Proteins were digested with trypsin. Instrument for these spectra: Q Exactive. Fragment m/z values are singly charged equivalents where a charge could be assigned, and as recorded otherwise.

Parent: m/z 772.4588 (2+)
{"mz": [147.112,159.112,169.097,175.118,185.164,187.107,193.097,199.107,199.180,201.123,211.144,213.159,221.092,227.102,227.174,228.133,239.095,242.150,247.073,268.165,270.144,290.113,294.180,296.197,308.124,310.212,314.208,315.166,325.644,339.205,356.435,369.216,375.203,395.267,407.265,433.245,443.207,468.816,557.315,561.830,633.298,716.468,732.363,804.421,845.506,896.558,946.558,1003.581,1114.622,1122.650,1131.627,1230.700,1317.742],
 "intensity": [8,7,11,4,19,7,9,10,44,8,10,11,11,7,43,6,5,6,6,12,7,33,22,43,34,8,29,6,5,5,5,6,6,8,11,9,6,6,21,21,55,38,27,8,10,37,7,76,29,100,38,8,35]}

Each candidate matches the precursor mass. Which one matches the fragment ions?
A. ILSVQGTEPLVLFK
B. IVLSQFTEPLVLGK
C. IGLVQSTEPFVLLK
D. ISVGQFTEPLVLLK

A (ILSVQGTEPLVLFK).

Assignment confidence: 99%
Ions assigned: 147.112 is y1, 159.112 is int SV-28, 169.097 is int SV-18, 185.164 is int LV-28, 187.107 is int SV, 199.107 is int EP-28, 199.180 is a2, 201.123 is int LS, 211.144 is int PL, 213.159 is int LV, 227.102 is int EP, 227.174 is b2, 228.133 is int VQ, 294.180 is y2, 296.197 is b3-18, 310.212 is int PLV, 314.208 is b3, 315.166 is int SVQ, 395.267 is b4-18, 407.265 is y3, 557.315 is y10-18^2, 716.468 is y6, 845.506 is y7, 946.558 is y8, 1003.581 is y9, 1114.622 is y10-17, 1131.627 is y10, 1230.700 is y11, 1317.742 is y12